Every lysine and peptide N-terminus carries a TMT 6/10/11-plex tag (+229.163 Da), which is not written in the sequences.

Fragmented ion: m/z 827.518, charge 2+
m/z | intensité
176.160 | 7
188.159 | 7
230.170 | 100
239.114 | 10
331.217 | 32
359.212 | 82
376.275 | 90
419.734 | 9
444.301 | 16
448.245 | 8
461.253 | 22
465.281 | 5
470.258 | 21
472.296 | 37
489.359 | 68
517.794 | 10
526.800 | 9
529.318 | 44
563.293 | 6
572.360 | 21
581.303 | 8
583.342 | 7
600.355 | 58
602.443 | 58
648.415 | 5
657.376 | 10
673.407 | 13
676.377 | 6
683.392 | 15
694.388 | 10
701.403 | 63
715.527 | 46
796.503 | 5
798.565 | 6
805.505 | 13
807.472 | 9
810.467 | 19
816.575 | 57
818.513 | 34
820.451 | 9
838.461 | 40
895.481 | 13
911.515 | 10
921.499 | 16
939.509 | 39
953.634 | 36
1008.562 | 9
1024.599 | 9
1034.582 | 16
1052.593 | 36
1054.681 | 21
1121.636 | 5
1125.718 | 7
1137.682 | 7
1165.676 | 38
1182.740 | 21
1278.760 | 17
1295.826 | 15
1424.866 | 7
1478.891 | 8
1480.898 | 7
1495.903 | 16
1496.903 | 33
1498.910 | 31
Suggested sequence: ELGATHTLLLK, probability 99%
Calculated mass: 1653.0231 Da; Share of listed intensity explained: 86%; Bonds covered: 10 of 10; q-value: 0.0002; Protein's organism: Drosophila melanogaster; Precursor neutral mass: 1653.021 Da
Fragment ions: intact tag (230.170), y1+ (376.275), b1+ (359.212), y2+ (489.359), b5+ (701.403), b4+ (600.355), y3+ (602.443), y5+ (816.575), y4+ (715.527), b3+ (529.318), b6+ (838.461), b7+ (939.509), b9+ (1165.676), b2+ (472.296), b8+ (1052.593), y6+ (953.634), parent-H2O++ (818.513), a1+ (331.217), b7-H2O++ (461.253), b7++ (470.258), y9+ (1182.740), y7+ (1054.681), a4+ (572.360), a6+ (810.467), b10+ (1278.760), b8-H2O+ (1034.582), a2+ (444.301), b7-H2O+ (921.499), b5-H2O+ (683.392), y10+ (1295.826), a5+ (673.407), b8-H2O++ (517.794), internal TH (239.114), a7+ (911.515), b6++ (419.734), b8++ (526.800), b6-H2O+ (820.451), a8+ (1024.599), y8+ (1125.718), a9+ (1137.682), b9++ (583.342), y5-H2O+ (798.565), y10++ (648.415), internal HTLL (465.281)

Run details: Organism: Drosophila melanogaster. Conditions of this sample: run type: fraction series; strain: w1118; material: thorax (skeletal muscle), male; mixed conditions: age 1 week and 8 weeks; fraction: 1. Protease for the digest: trypsin. The peptide ions were fragmented by HCD; the mass spectrometer was Orbitrap Fusion.